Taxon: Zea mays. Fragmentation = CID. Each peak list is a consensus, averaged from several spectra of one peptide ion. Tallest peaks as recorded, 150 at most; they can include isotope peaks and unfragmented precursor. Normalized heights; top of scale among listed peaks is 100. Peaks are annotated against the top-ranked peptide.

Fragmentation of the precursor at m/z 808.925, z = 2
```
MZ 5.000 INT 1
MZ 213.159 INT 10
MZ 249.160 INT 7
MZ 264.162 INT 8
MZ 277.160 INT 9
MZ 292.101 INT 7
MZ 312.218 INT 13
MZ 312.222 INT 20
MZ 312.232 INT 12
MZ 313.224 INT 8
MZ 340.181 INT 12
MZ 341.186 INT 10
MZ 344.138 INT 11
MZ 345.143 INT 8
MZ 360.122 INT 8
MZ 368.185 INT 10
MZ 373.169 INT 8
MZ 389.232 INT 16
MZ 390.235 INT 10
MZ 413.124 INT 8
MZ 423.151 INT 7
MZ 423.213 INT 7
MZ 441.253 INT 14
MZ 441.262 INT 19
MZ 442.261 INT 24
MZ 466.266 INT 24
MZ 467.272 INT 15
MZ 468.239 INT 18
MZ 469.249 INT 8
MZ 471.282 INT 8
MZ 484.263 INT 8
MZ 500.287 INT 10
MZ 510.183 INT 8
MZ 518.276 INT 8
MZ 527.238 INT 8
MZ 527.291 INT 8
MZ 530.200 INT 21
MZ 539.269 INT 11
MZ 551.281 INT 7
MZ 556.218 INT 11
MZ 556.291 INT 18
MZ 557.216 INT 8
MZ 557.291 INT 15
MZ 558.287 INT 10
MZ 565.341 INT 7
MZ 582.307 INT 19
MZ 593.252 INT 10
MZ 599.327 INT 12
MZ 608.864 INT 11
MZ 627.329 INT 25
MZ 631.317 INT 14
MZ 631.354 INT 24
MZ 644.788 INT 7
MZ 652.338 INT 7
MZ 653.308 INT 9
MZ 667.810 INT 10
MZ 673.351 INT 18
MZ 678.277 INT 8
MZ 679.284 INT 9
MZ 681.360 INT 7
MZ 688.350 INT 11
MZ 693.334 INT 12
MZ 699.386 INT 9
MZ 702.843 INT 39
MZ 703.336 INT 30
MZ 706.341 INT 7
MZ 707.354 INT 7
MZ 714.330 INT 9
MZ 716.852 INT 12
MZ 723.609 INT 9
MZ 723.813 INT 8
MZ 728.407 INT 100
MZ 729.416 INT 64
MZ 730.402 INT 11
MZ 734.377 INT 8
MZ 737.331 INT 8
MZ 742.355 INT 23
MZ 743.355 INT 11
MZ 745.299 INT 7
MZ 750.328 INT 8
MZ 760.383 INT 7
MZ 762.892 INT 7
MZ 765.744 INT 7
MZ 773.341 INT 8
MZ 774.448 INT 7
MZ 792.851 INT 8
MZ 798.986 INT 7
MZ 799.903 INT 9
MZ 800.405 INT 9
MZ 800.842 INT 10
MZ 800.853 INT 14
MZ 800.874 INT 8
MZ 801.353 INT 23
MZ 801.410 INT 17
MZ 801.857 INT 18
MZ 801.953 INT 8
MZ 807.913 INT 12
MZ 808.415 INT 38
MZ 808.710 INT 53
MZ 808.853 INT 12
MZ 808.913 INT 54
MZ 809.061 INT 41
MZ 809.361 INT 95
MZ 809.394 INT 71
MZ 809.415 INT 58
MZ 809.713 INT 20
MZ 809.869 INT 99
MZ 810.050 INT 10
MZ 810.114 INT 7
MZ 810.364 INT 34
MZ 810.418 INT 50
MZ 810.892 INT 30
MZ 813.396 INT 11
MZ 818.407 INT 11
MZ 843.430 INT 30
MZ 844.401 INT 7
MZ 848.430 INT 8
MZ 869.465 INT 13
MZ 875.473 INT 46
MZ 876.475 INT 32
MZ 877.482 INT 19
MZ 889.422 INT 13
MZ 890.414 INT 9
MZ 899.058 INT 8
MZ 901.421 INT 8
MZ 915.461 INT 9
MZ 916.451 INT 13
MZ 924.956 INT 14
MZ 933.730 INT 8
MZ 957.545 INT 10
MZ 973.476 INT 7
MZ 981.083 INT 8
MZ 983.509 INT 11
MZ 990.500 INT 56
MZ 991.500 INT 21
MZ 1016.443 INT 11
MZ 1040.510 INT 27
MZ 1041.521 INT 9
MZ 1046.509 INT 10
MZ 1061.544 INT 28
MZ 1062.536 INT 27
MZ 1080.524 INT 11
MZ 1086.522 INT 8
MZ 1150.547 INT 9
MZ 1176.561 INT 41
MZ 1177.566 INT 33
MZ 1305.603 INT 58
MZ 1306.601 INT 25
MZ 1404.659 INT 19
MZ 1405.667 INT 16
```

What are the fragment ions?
[(389.232, "y3+ +LEK"), (518.276, "y4+ +E"), (631.354, "y5+ +L"), (728.407, "y6+ +P"), (875.473, "y7+ +F"), (990.500, "y8+ +D"), (1061.544, "y9+ +A"), (1176.561, "y10+ +D"), (1305.603, "y11+ +E"), (653.308, "y11++"), (1404.659, "y12+ +V"), (702.843, "y12++"), (213.159, "b2+ +VI"), (312.232, "b3+ +V"), (441.262, "b4+ +E"), (556.291, "b5+ +D"), (627.329, "b6+ +A"), (742.355, "b7+ +D"), (889.422, "b8+ +F"), (973.476, "y8-NH3+"), (644.788, "y11-NH3++"), (599.327, "a6+"), (799.903, "precursor-H2O++"), (808.913, "precursor++"), (340.181, "int(PLE)"), (344.138, "int(VED)"), (582.307, "int(PLELE)"), (703.336, "y12++ M+1"), (729.416, "y6+ M+1"), (743.355, "b7+ M+1"), (800.405, "precursor-H2O++ M+1"), (876.475, "y7+ M+1"), (877.482, "y7+ M+2"), (890.414, "b8+ M+1"), (991.500, "y8+ M+1"), (1062.536, "y9+ M+1"), (1177.566, "y10+ M+1"), (1306.601, "y11+ M+1"), (1405.667, "y12+ M+1")]

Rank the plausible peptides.
VIVEDADFPLELEK
Match probability: 99%

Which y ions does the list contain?
y3, y4, y5, y6, y7, y8, y9, y10, y11 and y12.

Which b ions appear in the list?
b2, b3, b4, b5, b6, b7 and b8.

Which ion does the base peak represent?
The peak at m/z 728.407 is assigned to y6+, which represents the last 6 residues (PLELEK), charge 1+.

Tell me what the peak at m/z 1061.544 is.
You are looking at y9+ at m/z 1061.544, which corresponds to the last 9 residues (ADFPLELEK), charge 1+.